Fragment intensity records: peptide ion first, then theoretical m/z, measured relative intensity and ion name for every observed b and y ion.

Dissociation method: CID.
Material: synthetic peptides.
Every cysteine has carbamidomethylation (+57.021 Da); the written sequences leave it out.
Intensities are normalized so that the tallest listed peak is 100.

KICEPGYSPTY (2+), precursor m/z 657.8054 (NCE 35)
242.186/1 = b2
283.129/7 = y2
343.171/1 = b6(2+)
380.182/45 = y3
402.217/6 = b3
467.214/65 = y4
468.218/10 = b8(2+)
516.745/5 = b9(2+)
531.260/52 = b4
567.268/32 = b10(2+)
628.312/2 = b5
630.277/3 = y5
685.334/3 = b6
687.298/2 = y6
784.351/67 = y7
848.397/100 = b7
913.394/9 = y8
935.429/87 = b8
1032.482/1 = b9
1073.424/3 = y9
1133.530/13 = b10
1186.509/1 = y10

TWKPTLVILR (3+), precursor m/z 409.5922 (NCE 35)
175.119/4 = y1
201.147/14 = y3(2+)
208.618/1 = b3(2+)
250.681/21 = y4(2+)
288.134/52 = b2
288.203/52 = y2
307.223/5 = y5(2+)
307.668/5 = b5(2+)
364.211/23 = b6(2+)
401.287/100 = y3
413.745/1 = b7(2+)
416.229/1 = b3
470.287/48 = b8(2+)
470.321/48 = y8(2+)
500.355/46 = y4
513.282/1 = b4
563.361/6 = y9(2+)
613.440/4 = y5
614.330/7 = b5
714.487/1 = y6
727.414/31 = b6
811.540/3 = y7
826.482/8 = b7
939.566/1 = b8
939.635/1 = y8

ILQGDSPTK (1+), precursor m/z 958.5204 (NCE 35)
345.213/36 = y3
355.234/6 = b3
412.255/3 = b4
432.245/100 = y4
527.282/4 = b5
547.272/9 = y5
604.294/50 = y6
614.314/17 = b6
711.367/4 = b7
732.352/24 = y7
812.415/10 = b8
845.436/19 = y8

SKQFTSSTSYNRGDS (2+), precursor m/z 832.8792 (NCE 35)
344.193/12 = b3
434.199/4 = y4
434.214/4 = b8(2+)
491.261/11 = b4
537.228/1 = y10(2+)
548.242/14 = y5
559.262/1 = b10(2+)
592.309/10 = b5
616.283/2 = b11(2+)
661.286/7 = y12(2+)
679.341/7 = b6
694.334/15 = b12(2+)
711.306/21 = y6
722.844/5 = b13(2+)
725.316/5 = y13(2+)
766.373/7 = b7
780.358/100 = b14(2+)
789.363/23 = y14(2+)
798.338/31 = y7
867.421/7 = b8
899.385/22 = y8
954.453/5 = b9
986.417/41 = y9
1073.449/69 = y10
1117.516/5 = b10
1174.497/62 = y11
1231.559/3 = b11
1321.566/56 = y12
1387.660/1 = b12
1449.624/31 = y13

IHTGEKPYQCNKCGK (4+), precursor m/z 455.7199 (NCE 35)
147.113/1 = y1
164.758/1 = y4(3+)
182.586/1 = y3(2+)
204.134/1 = y2
205.113/2 = b4(2+)
222.790/3 = b6(3+)
246.634/1 = y4(2+)
251.150/36 = b2
256.116/1 = y6(3+)
269.635/1 = b5(2+)
303.655/1 = y5(2+)
309.496/1 = b8(3+)
333.682/1 = b6(2+)
352.182/5 = b9(3+)
352.198/5 = b3
353.157/1 = y8(3+)
364.165/6 = y3
382.208/1 = b7(2+)
383.670/1 = y6(2+)
385.508/60 = y9(3+)
409.219/2 = b4
463.740/2 = b8(2+)
471.220/1 = y11(3+)
486.238/1 = b12(3+)
490.227/21 = y12(3+)
492.260/3 = y4
523.910/84 = y13(3+)
527.769/10 = b9(2+)
529.231/9 = y8(2+)
538.262/8 = b5
539.582/4 = b13(3+)
569.596/45 = y14(3+)
577.758/100 = y9(2+)
606.303/2 = y5
607.785/2 = b10(2+)
641.805/4 = y10(2+)
664.806/1 = b11(2+)
666.357/5 = b6
706.326/2 = y11(2+)
728.854/1 = b12(2+)
734.837/4 = y12(2+)
763.410/1 = b7
766.333/2 = y6
785.361/1 = y13(2+)
894.392/1 = y7
1057.455/1 = y8
1154.508/1 = y9

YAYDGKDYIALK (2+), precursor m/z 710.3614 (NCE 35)
235.108/7 = b2
260.197/5 = y2
331.234/9 = y3
398.171/3 = b3
407.174/1 = b7(2+)
444.318/3 = y4
454.266/14 = y8(2+)
488.706/1 = b8(2+)
511.779/10 = y9(2+)
513.198/9 = b4
545.248/1 = b9(2+)
570.219/2 = b5
580.767/2 = b10(2+)
593.311/100 = y10(2+)
607.381/21 = y5
628.830/40 = y11(2+)
637.309/1 = b11(2+)
698.314/3 = b6
722.408/15 = y6
813.341/13 = b7
850.503/8 = y7
907.525/42 = y8
976.405/5 = b8
1022.552/32 = y9
1089.489/11 = b9
1160.526/18 = b10
1185.615/22 = y10
1256.652/3 = y11
1273.610/17 = b11

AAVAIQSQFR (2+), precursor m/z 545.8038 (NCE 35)
175.119/5 = y1
242.150/13 = b3
313.187/26 = b4
322.187/21 = y2
333.172/1 = y5(2+)
389.714/3 = y6(2+)
425.233/4 = y7(2+)
426.271/36 = b5
450.246/12 = y3
474.767/36 = y8(2+)
510.285/4 = y9(2+)
537.278/100 = y4
554.330/16 = b6
641.362/8 = b7
665.337/64 = y5
769.420/14 = b8
778.421/35 = y6
849.458/32 = y7
916.489/7 = b9
948.526/3 = y8
1019.563/1 = y9

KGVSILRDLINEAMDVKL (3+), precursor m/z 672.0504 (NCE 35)
243.158/1 = b5(2+)
260.197/6 = y2
285.192/1 = b3
303.170/1 = y5(2+)
359.265/20 = y3
372.224/1 = b4
377.750/1 = b7(2+)
403.210/1 = y7(2+)
435.264/3 = b8(2+)
460.231/1 = y8(2+)
474.292/1 = y4
485.308/1 = b5
491.806/2 = b9(2+)
516.773/1 = y9(2+)
548.348/6 = b10(2+)
573.315/1 = y10(2+)
598.392/2 = b6
605.333/6 = y5
605.369/6 = b11(2+)
676.370/1 = y6
705.409/13 = b13(2+)
708.879/1 = y12(2+)
754.493/2 = b7
765.421/3 = y13(2+)
770.929/9 = b14(2+)
805.412/2 = y7
821.963/4 = y14(2+)
828.443/100 = b15(2+)
865.479/6 = y15(2+)
869.520/12 = b8
877.977/76 = b16(2+)
915.014/5 = y16(2+)
919.455/4 = y8
942.025/8 = b17(2+)
943.524/49 = y17(2+)
982.604/2 = b9
1032.539/1 = y9
1095.688/4 = b10
1145.623/1 = y10
1209.731/1 = b11
1260.650/1 = y11
1338.774/1 = b12
1409.811/1 = b13
1416.752/1 = y12
1529.836/1 = y13
1540.852/1 = b14
1655.879/1 = b15
1754.947/1 = b16

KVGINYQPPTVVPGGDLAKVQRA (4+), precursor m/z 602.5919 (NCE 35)
201.131/1 = y5(3+)
224.810/1 = y6(3+)
228.171/1 = b2
237.145/1 = y4(2+)
246.156/1 = y2
262.505/1 = y7(3+)
285.192/1 = b3
301.193/1 = y5(2+)
338.195/3 = b6(2+)
371.212/8 = y11(3+)
374.215/1 = y3
398.276/3 = b4
404.235/2 = y12(3+)
437.258/1 = y13(3+)
450.751/5 = b8(2+)
450.767/5 = y8(2+)
473.283/2 = y4
479.277/1 = y9(2+)
499.277/1 = b9(2+)
503.291/3 = y15(3+)
507.788/2 = y10(2+)
512.319/8 = b5
549.801/3 = b10(2+)
556.315/44 = y11(2+)
578.328/5 = y17(3+)
605.849/1 = y12(2+)
632.683/1 = y18(3+)
648.869/13 = b12(2+)
655.383/7 = y13(2+)
670.697/2 = y19(3+)
672.415/2 = y6
675.382/9 = b6
697.396/3 = b13(2+)
705.907/7 = y14(2+)
708.392/3 = y20(3+)
721.404/2 = b21(3+)
725.906/1 = b14(2+)
727.399/3 = y21(3+)
754.417/29 = b15(2+)
754.433/29 = y15(2+)
760.422/2 = y22(3+)
773.438/3 = b22(3+)
785.499/2 = y7
803.441/100 = b7
868.473/1 = b17(2+)
900.494/1 = b8
900.526/1 = y8
948.521/1 = y18(2+)
957.548/1 = y9
997.547/1 = b9
1005.542/1 = y19(2+)
1014.569/1 = y10
1017.573/1 = b20(2+)
1081.602/1 = b21(2+)
1090.595/1 = y21(2+)
1098.594/1 = b10
1111.622/1 = y11
1197.663/1 = b11
1210.690/1 = y12
1296.731/1 = b12